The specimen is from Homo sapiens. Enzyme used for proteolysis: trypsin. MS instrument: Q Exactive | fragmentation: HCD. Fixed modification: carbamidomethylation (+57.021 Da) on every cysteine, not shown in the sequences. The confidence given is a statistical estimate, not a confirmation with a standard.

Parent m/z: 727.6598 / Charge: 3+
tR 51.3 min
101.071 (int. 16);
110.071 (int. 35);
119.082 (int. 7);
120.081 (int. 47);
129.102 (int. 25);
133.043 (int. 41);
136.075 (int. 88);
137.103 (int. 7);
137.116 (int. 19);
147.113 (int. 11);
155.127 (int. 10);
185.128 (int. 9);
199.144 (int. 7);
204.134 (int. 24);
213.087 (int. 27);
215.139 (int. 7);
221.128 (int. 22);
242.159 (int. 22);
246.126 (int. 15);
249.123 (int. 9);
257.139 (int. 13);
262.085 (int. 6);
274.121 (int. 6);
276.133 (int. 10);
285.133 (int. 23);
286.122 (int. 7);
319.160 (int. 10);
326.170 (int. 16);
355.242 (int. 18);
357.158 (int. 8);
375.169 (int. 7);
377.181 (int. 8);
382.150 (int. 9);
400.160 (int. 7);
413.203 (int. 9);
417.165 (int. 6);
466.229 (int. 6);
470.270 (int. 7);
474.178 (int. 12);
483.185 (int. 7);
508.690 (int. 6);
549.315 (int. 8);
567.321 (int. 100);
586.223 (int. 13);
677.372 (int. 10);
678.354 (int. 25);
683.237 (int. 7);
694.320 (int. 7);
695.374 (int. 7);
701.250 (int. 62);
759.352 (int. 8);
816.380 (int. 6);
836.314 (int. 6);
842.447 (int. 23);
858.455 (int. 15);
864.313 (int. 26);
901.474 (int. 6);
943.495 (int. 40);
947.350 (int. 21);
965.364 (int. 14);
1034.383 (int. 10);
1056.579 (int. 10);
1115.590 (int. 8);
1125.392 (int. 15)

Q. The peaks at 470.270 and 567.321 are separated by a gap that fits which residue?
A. Measured gap 97.051 versus residue mass 97.053: a match to proline (P).

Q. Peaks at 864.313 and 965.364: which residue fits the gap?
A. Observed difference: 101.051. Matching residue: threonine (T). Residue mass: 101.048.

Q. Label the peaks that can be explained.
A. 101.07 is imm Q; 110.07 is imm H; 120.08 is imm F; 133.04 is imm C(cam); 136.08 is imm Y; 137.12 is y1-H2O; 155.13 is y1; 213.09 is internal PD; 215.14 is internal IT; 221.13 is internal TF-CO; 242.16 is y2; 246.13 is internal CI-CO; 249.12 is internal TF; 257.14 is a2; 262.09 is internal TC; 274.12 is internal CI; 276.13 is internal FQ; 285.13 is b2; 326.17 is internal PDL; 355.24 is y3; 357.16 is internal TCI-H2O; 375.17 is internal TCI; 377.18 is internal TFQ; 382.15 is b3-H2O; 400.16 is b3; 413.20 is internal PDLS; 470.27 is y4; 474.18 is b8-H2O(2+); 483.19 is b8(2+); 549.32 is y5-H2O; 567.32 is y5; 586.22 is b5; 677.37 is y6-H2O; 678.35 is y6-NH3; 683.24 is b6-H2O; 695.37 is y6; 701.25 is b6; 836.31 is a7; 842.45 is y7; 864.31 is b7; 943.50 is y8; 947.35 is b8-H2O; 965.36 is b8; 1056.58 is y9; 1125.39 is b9

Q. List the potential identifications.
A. HFDGEDYTCITFQPDLSK[Label:13C(6)15N(2)] (firm, 99%)